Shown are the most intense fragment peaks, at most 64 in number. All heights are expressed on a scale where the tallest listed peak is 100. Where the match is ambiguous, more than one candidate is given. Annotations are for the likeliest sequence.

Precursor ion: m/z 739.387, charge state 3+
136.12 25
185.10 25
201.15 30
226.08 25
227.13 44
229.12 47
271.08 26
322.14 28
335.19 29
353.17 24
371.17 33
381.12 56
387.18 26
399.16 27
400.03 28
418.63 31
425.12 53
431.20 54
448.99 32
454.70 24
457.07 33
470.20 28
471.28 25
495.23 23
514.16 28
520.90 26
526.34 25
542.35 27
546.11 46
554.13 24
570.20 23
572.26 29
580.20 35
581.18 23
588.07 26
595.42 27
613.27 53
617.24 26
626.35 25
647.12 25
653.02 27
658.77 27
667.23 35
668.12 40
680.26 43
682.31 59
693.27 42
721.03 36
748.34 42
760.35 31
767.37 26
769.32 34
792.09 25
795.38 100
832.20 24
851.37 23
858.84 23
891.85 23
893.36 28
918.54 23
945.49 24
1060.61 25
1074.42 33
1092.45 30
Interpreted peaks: y3 +FSK at 381.12 | y5 +TL at 595.42 | y6 +S at 682.31 | y7 +L at 795.38 | b6 at 613.27 | b7 +F at 760.35 | b10^2 +LFS at 554.13 | b17^2 at 918.54 | a4 at 399.16
Sequences that fit: {"LTDPEGFLFSNTVLSTLFSK": 0.90}
Mods: none; Chemical formula: C103H158N22O32; Calculated mass: 2215.1413 Da; Explained intensity: 19%; Source protein: Heme chaperone HemW (Tery_1194, Q116M3); Precursor neutral mass: 2215.139 Da; Order taken from the database: L1-G6, L8-S10, N11-V13, T16-L17, F18-K20

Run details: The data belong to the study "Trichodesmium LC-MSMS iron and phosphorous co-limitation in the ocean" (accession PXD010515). This sample is of Trichodesmium erythraeum IMS101 origin. Sample conditions: strain: IMS101. Proteins were digested with trypsin. The peptides were measured on Orbitrap Fusion. MS2 resolution: low (0.5 m/z tolerance).